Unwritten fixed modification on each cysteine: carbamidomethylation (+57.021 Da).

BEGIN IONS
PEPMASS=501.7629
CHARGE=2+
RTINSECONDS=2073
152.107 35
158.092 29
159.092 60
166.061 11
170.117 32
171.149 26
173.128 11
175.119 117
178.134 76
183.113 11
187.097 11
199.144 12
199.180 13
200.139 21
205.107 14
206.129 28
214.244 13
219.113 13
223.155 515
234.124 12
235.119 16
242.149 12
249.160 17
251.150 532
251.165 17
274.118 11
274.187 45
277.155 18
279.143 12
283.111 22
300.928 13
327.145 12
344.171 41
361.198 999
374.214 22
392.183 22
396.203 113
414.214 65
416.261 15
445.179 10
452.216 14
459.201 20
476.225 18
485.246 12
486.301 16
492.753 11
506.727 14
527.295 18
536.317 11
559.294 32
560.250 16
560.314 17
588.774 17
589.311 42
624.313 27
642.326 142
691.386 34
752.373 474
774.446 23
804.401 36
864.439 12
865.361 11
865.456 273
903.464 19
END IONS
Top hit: HLYIDWR
Certainty: 99%
Formula: C48H67N13O11 | Calculated mass: 1001.5083 Da | Mass error: +2.9 ppm | Explained intensity: 81% | Backbone bonds with an ion: 6 of 6 | Order not fixed by the main ion series: none
Explained peaks:
y1-NH3	158.092
immonium W	159.092
y1	175.119
a2	223.155
int. LY-CO	249.160
b2	251.150
int. LY	277.155
y2-NH3	344.171
y2	361.198
int. YID	392.183
b3-H2O	396.203
b3	414.214
y3-NH3	459.201
y3	476.225
p-H2O 2+	492.753
b4	527.295
y4	589.311
b5-H2O	624.313
b5	642.326
y5	752.373
y6	865.456

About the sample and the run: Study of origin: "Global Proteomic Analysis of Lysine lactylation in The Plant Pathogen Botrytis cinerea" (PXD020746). Sample conditions: organism: Botrytis cinerea; strain: B05.10; material: mycelium; genotype: wild type; medium: YEPD; extract: anti-lactyllysine enriched tryptic peptides. The proteins were cleaved with trypsin. Run on Q Exactive HF, fragmented with HCD.